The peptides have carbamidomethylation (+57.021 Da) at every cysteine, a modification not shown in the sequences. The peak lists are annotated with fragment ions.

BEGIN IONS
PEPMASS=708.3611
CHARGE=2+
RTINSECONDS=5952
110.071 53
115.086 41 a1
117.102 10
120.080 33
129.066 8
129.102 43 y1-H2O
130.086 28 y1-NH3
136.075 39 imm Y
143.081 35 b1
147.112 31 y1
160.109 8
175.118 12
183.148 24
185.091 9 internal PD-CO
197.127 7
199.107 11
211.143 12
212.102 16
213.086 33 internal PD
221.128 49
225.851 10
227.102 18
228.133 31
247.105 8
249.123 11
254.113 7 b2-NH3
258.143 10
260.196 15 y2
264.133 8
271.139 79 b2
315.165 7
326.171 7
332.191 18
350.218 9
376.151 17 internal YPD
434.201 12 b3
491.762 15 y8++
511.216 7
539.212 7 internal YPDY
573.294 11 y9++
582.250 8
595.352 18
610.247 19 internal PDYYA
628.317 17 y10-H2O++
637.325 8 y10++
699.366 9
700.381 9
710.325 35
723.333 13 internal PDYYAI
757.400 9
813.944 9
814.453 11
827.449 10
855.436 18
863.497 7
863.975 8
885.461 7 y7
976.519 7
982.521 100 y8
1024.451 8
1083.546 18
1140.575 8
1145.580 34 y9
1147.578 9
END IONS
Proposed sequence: (+43.01)-VQYPDYYAIIK - 0.80

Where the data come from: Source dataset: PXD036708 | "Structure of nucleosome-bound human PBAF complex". The sample under study is from Homo sapiens. The proteins had been digested by trypsin. The fragmentation method was HCD, and the measurements were made on Q Exactive.